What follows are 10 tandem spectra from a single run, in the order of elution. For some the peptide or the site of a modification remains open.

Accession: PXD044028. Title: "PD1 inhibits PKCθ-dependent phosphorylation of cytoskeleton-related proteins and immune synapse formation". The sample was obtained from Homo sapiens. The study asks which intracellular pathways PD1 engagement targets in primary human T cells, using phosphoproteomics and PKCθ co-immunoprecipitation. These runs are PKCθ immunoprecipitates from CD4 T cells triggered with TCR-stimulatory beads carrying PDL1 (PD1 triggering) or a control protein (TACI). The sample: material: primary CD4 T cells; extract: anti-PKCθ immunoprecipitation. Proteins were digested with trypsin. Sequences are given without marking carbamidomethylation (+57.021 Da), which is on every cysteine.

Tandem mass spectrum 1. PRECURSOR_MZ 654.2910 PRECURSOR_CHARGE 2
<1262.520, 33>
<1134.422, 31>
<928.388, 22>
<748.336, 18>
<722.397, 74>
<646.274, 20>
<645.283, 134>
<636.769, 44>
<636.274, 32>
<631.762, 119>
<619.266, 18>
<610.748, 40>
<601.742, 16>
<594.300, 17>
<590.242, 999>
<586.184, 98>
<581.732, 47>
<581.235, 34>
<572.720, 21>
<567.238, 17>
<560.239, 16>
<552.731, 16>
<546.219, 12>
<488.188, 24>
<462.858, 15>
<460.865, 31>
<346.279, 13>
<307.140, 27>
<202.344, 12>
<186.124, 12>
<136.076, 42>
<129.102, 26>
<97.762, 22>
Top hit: no peptide assigned

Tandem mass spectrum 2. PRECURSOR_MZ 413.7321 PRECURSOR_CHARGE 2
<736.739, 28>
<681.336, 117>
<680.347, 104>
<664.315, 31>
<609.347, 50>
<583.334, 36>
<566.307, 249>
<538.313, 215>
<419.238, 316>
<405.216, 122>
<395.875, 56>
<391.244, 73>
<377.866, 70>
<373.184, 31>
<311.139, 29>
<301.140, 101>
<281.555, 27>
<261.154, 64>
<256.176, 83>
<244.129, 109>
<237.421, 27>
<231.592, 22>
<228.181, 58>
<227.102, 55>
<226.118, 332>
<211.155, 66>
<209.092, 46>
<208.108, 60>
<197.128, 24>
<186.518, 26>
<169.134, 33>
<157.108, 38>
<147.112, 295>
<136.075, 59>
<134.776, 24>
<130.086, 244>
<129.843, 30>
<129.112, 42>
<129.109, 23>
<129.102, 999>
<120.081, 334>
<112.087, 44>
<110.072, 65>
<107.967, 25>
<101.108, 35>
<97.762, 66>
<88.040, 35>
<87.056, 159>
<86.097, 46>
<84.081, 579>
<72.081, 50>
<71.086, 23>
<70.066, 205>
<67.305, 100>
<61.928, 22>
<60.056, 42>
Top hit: no confident match

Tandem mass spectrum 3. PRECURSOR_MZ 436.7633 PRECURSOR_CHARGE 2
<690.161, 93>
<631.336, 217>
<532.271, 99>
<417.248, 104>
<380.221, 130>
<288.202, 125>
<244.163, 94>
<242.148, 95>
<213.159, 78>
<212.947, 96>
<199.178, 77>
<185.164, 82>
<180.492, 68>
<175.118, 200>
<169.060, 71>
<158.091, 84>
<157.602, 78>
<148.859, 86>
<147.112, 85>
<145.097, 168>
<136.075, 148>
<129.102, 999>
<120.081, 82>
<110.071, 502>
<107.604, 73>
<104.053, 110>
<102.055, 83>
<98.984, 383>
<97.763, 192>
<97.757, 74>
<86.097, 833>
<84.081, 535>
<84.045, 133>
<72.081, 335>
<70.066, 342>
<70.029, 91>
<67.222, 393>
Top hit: not identified

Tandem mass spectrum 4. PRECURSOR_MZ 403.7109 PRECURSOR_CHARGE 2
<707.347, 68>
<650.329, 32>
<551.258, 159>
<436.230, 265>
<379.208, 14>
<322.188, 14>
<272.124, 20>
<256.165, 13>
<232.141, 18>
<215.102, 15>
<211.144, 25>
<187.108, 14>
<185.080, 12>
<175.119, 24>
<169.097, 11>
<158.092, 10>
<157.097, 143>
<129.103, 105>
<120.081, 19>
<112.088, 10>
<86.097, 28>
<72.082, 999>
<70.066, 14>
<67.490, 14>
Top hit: no peptide assigned

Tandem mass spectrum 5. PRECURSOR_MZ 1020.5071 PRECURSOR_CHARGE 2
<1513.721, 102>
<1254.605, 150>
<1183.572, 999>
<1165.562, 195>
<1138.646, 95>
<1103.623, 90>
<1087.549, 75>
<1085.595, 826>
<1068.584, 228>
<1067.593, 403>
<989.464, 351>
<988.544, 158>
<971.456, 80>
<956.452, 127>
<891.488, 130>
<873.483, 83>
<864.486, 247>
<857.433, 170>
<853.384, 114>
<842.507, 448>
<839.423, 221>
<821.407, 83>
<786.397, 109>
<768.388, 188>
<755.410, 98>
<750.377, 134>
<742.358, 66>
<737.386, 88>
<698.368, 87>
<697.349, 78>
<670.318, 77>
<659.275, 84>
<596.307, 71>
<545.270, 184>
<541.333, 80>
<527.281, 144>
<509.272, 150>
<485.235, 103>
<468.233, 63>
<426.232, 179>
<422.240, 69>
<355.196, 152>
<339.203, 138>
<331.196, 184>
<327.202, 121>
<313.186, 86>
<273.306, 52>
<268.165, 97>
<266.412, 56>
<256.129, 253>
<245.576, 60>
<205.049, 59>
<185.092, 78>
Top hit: unassigned

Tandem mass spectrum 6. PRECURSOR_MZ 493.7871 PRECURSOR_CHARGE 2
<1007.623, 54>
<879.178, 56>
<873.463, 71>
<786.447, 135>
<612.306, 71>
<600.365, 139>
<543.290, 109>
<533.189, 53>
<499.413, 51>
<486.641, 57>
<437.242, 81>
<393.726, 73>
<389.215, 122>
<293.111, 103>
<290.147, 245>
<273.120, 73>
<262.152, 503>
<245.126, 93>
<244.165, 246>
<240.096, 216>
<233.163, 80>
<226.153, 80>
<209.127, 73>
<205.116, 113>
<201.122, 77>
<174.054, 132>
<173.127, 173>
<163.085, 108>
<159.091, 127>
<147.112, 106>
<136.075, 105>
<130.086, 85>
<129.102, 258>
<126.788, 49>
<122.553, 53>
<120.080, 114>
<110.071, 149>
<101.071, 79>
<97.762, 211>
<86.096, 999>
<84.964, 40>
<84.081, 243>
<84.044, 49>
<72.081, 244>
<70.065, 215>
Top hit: unassigned

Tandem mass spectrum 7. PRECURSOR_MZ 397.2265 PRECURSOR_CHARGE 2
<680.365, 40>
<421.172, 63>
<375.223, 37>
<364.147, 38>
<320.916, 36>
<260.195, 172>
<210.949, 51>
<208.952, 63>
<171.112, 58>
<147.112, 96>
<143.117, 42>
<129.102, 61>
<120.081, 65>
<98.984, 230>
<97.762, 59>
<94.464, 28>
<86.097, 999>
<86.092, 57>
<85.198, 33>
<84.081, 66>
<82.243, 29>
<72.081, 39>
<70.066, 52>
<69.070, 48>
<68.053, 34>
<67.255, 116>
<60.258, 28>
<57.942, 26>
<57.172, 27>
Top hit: IGTFDLK
Match confidence: favoured, 80%
Not ruled out: none
Peak identities:
84.081 → K-NH3 immonium
86.097 → L/I immonium
120.081 → F immonium
129.102 → y1-H2O
143.117 → a2
147.112 → y1
171.112 → b2
260.195 → y2
364.147 → int. TFD
375.223 → y3
421.172 → int. GTFD
680.365 → y6

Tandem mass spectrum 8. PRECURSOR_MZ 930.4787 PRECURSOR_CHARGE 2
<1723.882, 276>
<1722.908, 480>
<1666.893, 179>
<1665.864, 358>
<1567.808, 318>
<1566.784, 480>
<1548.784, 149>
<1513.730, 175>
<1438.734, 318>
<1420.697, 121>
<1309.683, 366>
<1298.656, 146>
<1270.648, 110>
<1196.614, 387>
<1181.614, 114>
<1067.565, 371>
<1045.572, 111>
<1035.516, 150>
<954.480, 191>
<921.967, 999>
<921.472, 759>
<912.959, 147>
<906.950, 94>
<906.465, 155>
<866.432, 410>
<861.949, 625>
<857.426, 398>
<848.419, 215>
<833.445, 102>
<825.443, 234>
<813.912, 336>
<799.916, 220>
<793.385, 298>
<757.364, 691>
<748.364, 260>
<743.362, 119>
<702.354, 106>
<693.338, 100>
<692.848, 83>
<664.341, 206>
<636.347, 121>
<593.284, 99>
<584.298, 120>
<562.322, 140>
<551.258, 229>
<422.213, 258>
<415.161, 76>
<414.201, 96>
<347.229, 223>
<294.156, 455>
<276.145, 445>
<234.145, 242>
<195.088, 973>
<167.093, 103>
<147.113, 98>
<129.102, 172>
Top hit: none found

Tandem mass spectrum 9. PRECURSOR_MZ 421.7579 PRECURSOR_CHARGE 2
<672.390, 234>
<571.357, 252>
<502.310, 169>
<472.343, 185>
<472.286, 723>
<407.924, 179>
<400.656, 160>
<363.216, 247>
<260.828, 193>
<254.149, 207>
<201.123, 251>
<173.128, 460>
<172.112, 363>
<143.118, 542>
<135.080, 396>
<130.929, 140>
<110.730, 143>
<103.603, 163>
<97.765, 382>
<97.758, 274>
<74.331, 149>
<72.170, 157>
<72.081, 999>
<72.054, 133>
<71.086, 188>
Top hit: ISGLPVTR
Match confidence: outside chance, 30%
Not ruled out: VATVSLPR, outside chance, 20%
Peak identities (best match):
72.081 → V immonium
173.128 → a2
201.123 → b2
472.286 → y4

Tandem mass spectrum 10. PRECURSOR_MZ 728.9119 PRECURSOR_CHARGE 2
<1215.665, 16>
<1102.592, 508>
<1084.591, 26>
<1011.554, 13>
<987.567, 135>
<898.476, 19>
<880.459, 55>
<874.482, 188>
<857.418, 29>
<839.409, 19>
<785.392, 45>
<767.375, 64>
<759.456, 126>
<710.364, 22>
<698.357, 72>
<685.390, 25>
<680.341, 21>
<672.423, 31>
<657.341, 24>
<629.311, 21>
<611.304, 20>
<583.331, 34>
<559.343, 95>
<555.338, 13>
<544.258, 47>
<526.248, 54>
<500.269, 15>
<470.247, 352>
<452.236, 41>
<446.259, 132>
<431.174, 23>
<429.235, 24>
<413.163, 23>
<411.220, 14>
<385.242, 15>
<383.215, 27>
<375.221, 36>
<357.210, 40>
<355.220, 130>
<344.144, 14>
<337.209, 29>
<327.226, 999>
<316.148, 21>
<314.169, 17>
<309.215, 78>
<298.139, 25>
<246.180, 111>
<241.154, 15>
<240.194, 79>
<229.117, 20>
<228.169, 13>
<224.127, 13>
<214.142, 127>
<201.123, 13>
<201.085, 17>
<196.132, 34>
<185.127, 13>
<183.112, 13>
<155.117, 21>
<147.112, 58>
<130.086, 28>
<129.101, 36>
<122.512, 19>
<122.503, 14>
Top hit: unassigned